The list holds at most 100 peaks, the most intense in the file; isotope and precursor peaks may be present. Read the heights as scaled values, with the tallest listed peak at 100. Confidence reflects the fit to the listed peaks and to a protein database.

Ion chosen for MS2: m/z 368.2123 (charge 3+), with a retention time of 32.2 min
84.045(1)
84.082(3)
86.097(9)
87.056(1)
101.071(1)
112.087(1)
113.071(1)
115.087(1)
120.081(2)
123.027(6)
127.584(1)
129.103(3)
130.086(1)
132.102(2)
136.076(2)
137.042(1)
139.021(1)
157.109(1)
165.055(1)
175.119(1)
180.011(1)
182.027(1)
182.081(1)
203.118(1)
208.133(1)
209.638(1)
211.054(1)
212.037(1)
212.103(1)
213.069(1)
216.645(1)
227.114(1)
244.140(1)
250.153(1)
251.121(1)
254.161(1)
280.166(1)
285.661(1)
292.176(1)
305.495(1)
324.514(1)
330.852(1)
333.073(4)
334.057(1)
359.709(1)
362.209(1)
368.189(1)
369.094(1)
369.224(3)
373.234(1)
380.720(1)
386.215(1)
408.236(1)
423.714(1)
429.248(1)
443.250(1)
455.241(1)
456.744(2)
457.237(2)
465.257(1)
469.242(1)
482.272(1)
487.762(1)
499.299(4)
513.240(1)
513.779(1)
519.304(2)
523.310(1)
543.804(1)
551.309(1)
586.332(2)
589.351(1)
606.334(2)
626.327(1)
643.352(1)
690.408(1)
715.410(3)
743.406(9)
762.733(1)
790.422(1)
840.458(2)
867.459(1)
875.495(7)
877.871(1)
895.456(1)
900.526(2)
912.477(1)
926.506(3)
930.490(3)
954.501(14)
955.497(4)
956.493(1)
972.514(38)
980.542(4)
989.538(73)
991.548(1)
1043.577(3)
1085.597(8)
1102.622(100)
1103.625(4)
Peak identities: 1102.622 (prec), 954.501 (b8-17), 743.406 (b6-17), 86.097 (L/I immonium), 955.497 (b8-17 iso1), 499.299 (y4), 1103.625 (prec iso1), 132.102 (y1), 120.081 (F immonium), 586.332 (y5), 840.458 (b7-17), 157.109 (b2(2+)), 429.248 (b7(2+)), 362.209 (prec-18(3+)), 250.153 (y4(2+)), 956.493 (b8-17 iso2), 643.352 (y6), 443.250 (b3-17), 790.422 (y7), 380.720 (b6(2+)), 626.327 (y6-17), 87.056 (N immonium), 465.257 (y8-17(2+)), 482.272 (y4-17), 112.087 (R-17 immonium)
Assignment: RRFGSRPNL (90%)
PTMs: none | Elemental formula: C47H79N19O12 | Matched intensity: 44% | Backbone bonds with an ion: 7 of 8 | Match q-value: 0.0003 | From protein: Zinc finger protein 467 (ZNF467, Q7Z7K2) | Measured neutral mass: 1101.615 Da | Order not fixed by the main ion series: none

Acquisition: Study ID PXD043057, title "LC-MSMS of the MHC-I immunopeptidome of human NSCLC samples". Organism(s): Homo sapiens. Sample details: material: lung tumor tissue; clinical group: non-small cell lung carcinoma; extract: MHC class I immunoprecipitation (W6/32), eluted peptides. The analysis was done without digesting the sample with a protease. For these measurements the instrument was orbitrap.